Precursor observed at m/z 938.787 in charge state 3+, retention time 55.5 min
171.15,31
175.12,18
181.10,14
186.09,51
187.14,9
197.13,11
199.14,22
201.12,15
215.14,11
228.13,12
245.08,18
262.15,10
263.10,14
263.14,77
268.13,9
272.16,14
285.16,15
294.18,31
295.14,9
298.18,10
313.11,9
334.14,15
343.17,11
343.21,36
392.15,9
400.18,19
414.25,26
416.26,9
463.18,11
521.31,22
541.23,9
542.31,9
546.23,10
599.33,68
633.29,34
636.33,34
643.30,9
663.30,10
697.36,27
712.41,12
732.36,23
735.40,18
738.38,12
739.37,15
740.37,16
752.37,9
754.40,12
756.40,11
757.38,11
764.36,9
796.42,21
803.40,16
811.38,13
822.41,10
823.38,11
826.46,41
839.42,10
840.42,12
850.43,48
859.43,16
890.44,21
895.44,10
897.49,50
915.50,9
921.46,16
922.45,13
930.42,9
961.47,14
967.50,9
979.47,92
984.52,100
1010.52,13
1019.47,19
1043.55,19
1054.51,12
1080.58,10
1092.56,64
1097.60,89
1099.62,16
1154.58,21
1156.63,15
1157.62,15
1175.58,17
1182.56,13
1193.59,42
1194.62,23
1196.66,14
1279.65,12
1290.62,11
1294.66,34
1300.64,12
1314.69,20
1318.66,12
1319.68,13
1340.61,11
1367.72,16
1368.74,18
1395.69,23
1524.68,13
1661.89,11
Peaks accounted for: 294.18 [y2 +FK], 521.31 [y4 +NL], 636.33 [y5 +D], 735.40 [y6 +V], 850.43 [y7 +D], 979.47 [y8 +E], 1092.56 [y9 +L], 1193.59 [y10 +T], 1294.66 [y11 +T], 1395.69 [y12 +T], 199.14 [b2 +VV], 757.38 [b7], 1175.58 [b11], 1290.62 [b12 +D], 961.47 [y8-H2O], 811.38 [y14-H2O++], 739.37 [b7-H2O], 840.42 [b8-H2O], 1010.52 [b10-H2O], 171.15 [a2], 272.16 [int. TVA], 334.14 [int. AFD], 392.15 [int. FDE], 463.18 [int. AFDE]
Top candidate: VVDS[Formyl]NTITVAFDETTTLEDVDNLFK (0.45); or VVDSNT[Formyl]ITVAFDETTTLEDVDNLFK (0.35)
Same sequence; the site is what is uncertain.
Measured neutral mass: 2813.339 Da

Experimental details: The sample is from Nicotiana benthamiana. The protease used was trypsin. The instrument was Q Exactive, and the fragmentation method was HCD.